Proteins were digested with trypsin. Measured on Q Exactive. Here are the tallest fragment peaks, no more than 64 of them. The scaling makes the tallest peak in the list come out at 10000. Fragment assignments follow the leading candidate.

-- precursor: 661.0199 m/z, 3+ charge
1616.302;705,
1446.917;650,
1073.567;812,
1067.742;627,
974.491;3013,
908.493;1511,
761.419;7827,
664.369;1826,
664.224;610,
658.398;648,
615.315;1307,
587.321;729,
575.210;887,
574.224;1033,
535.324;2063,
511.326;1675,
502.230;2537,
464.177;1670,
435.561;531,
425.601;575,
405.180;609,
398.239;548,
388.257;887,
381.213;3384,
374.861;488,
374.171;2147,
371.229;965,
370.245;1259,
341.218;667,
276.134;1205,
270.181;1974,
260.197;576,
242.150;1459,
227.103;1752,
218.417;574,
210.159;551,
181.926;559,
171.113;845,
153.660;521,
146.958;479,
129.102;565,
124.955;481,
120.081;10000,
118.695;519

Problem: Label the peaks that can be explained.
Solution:
m/z 260.197: y2 +LK
m/z 388.257: y3 +Q
m/z 535.324: y4 +F
m/z 664.369: y5 +E
m/z 761.419: y6 +P
m/z 381.213: y6^2
m/z 908.493: y7 +F
m/z 171.113: b2 +IG
m/z 270.181: b3 +V
m/z 511.326: b5 +LQ
m/z 658.398: b6 +F
m/z 974.491: b9 +SND
m/z 1073.567: b10 +V
m/z 129.102: y1-H2O
m/z 370.245: y3-H2O
m/z 371.229: y3-NH3
m/z 227.103: int(PE)
m/z 242.150: int(LQ)
m/z 276.134: int(QF)
m/z 341.218: int(VLQ)
m/z 374.171: int(FPE)
m/z 398.239: int(GVLQ)
m/z 405.180: int(EFQ)
m/z 464.177: int(FSND)
m/z 502.230: int(PEFQ)
m/z 615.315: int(PEFQL)
m/z 120.081: F immonium

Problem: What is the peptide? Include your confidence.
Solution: IGVLQFSNDVFPEFQLK
Posterior probability: 0.99

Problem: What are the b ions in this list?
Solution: b2, b3, b5, b6, b9 and b10.